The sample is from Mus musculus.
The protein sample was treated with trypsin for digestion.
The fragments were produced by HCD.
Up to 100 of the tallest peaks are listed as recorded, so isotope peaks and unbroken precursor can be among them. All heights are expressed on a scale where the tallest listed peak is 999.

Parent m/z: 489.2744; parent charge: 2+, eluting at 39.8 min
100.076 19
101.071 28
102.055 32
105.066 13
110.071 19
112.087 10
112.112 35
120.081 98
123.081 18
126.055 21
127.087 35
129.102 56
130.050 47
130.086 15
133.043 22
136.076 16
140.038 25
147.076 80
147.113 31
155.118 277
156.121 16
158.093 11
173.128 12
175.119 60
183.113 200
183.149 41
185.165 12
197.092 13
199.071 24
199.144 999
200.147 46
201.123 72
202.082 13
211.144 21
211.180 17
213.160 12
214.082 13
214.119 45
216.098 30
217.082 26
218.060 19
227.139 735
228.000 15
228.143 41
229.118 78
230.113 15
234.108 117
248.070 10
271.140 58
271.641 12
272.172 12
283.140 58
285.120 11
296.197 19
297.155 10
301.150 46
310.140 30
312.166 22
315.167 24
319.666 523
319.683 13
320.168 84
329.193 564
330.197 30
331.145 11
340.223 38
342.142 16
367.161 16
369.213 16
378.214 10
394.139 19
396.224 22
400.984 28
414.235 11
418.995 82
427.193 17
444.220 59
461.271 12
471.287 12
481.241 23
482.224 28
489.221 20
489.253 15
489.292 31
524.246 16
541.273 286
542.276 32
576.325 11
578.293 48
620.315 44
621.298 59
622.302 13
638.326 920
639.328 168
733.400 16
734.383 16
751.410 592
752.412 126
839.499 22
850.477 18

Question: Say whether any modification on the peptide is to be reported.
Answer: Yes, the peptide carries an acetaldehyde adduct on the N-terminus.

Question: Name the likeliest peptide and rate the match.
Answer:
* [Delta:H(2)C(2)]-TVLPPDGPR | 85%
* another sequence or form | 15%

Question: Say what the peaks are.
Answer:
m/z 175.119: y1 +R
m/z 272.172: y2 +P
m/z 329.193: y3 +G
m/z 444.220: y4 +D
m/z 541.273: y5 +P
m/z 271.140: y5(2+)
m/z 638.326: y6 +P
m/z 319.666: y6(2+)
m/z 751.410: y7 +L
m/z 850.477: y8 +V
m/z 227.139: b2 +[Delta:H(2)C(2)]-TV
m/z 340.223: b3 +L
m/z 158.093: y1-NH3
m/z 312.166: y3-NH3
m/z 427.193: y4-NH3
m/z 524.246: y5-NH3
m/z 620.315: y6-H2O
m/z 621.298: y6-NH3
m/z 733.400: y7-H2O
m/z 734.383: y7-NH3
m/z 100.076: a1
m/z 199.144: a2
m/z 183.149: internal LP-CO
m/z 185.165: internal VL-CO
m/z 211.144: internal LP
m/z 213.160: internal VL
m/z 310.140: internal PPD
m/z 367.161: internal PPDG
m/z 112.087: Imm-R-NH3
m/z 200.147: a2+i
m/z 228.143: b2+i
m/z 271.641: y5(2+)+i
m/z 320.168: y6(2+)+i
m/z 330.197: y3+i
m/z 542.276: y5+i
m/z 622.302: y6-NH3+i
m/z 639.328: y6+i
m/z 752.412: y7+i

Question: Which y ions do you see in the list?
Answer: y1, y2, y3, y4, y5, y6, y7 and y8.

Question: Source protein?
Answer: Serotransferrin (Tf, Q921I1), residues 47 to 55 (shared; other genes: 1).